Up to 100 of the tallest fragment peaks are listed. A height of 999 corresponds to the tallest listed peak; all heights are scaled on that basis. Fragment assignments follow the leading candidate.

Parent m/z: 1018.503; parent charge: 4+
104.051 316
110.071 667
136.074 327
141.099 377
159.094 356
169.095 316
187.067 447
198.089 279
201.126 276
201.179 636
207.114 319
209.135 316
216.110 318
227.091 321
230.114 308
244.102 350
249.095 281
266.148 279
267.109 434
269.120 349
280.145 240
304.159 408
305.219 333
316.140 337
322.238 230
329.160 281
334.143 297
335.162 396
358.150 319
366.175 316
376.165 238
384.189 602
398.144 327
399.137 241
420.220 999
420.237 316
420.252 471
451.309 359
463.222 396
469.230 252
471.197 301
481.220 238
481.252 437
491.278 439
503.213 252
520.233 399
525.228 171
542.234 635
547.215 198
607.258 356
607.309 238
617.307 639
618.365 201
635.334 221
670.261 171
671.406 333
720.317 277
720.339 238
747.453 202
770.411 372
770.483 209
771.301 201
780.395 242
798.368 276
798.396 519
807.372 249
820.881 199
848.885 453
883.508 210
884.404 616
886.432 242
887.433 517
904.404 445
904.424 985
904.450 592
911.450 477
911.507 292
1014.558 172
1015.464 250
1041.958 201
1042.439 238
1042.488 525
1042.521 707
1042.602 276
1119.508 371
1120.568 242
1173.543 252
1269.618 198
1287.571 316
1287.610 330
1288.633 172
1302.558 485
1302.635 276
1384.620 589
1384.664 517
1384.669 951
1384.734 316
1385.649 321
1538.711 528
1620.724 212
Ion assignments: y2 +ER at 304.159; y4 +SE at 520.233; y5 +S at 607.258; y6 +L at 720.339; y7 +S at 807.372; y8 +P at 904.450; y10 +SQ at 1119.508; y12 +PA at 1287.610; y13 +P at 1384.669; b1 +[+304.2054]-D at 420.237; b2 +A at 491.278; b4 +GS at 635.334; b5 +Y at 798.396; b7 +LM at 1042.521; b8 +M at 1173.543; b11 +EHV at 1538.711; b13²⁺ +TG at 848.885; b14²⁺ +A at 884.404; y4-NH3 at 503.213; y8-H2O at 886.432; y9-NH3 at 1015.464; y12-H2O at 1269.618; b4-H2O at 617.307; b5-H2O at 780.395; internal TGA at 230.114; internal APP at 266.148; internal EHV at 366.175; internal MEH at 398.144; immonium M at 104.051; immonium H at 110.071; immonium Y at 136.074
Peptide: [+304.2054]-DAGSYLMMEHVTGALSDLSFGEAPPASQPSLSSEER (very likely, 90%)
Modified residues: an iTRAQ 8-plex tag on the N-terminus; Theoretical neutral mass: 4069.9192 Da; Share of listed intensity explained: 34%; Species: Rattus norvegicus; Neutral mass: 4069.983 Da; Residues whose order the peaks leave open: G3-S4, L6-M7, E9-V11, T12-G13, L15-A23, P25-A26, S27-Q28, S33-E34, E35-R36

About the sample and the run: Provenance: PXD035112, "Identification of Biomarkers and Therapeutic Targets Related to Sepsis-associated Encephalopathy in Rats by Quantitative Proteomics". Organism(s): Rattus norvegicus. The study looks for brain proteins altered in sepsis-associated encephalopathy in a rat model. Rats got cecal ligation and puncture (CLP) or sham surgery, whole brains were taken 24 h later, and pooled brain lysates from both groups were compared by isobaric-labelled quantitative proteomics. Recorded for this sample: strain: Sprague-Dawley; material: whole brain tissue; time: 24 h after surgery; mixed groups: cecal ligation and puncture sepsis and sham surgery. Proteins were cut into peptides with trypsin. The measurements were made on TripleTOF 5600.